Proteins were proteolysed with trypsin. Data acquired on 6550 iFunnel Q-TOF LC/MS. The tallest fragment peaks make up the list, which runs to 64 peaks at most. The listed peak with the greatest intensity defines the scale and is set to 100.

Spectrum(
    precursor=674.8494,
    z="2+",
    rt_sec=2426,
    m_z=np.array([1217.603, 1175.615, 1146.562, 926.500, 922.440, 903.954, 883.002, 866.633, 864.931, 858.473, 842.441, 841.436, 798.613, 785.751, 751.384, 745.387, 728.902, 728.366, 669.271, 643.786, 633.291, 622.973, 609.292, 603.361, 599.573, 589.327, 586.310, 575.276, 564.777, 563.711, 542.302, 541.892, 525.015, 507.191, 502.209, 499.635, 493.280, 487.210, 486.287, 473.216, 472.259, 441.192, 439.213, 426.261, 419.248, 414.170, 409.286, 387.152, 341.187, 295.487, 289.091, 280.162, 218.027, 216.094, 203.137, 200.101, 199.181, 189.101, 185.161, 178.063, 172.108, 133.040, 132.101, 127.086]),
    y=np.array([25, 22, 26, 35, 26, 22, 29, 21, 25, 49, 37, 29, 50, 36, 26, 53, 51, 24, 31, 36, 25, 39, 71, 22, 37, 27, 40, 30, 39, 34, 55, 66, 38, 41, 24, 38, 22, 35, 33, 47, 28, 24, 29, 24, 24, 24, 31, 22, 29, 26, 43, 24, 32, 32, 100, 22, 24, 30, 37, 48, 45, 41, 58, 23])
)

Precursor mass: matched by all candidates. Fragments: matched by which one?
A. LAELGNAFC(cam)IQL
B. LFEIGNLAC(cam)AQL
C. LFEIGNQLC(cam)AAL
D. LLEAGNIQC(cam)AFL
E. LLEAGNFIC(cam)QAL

LLEAGNFIC(cam)QAL, option E. Matched fragment ions of the b and y series: 4 for A, 3 for B, 4 for C, 4 for D and 8 for E.

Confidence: 99%
Assignments: y1 at 132.101 | a2 at 199.181 | y2 at 203.137 | y4-H2O at 473.216 | b7-NH3 at 728.366 | b7 at 745.387 | y6 at 751.384 | b8-NH3 at 841.436 | b8 at 858.473 | y8 at 922.440 | b10 at 1146.562 | b11 at 1217.603